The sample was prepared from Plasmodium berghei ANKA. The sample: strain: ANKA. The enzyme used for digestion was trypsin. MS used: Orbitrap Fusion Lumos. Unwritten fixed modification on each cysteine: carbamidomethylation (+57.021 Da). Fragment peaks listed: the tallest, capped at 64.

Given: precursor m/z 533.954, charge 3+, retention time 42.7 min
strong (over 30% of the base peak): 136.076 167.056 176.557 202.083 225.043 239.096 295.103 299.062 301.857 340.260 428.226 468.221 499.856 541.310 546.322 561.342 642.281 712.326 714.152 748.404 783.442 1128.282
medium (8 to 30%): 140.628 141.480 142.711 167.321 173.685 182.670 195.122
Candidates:
  NSNYPIKEIIGHSK [0.90]
Mods: none; Monoisotopic mass: 1598.8417 Da; Bonds covered: 5 of 13; Precursor neutral mass: 1598.840 Da
Annotated peaks:
136.08  Y immonium
202.08  b2
428.23  y4
541.31  y5
561.34  y10^2
783.44  y7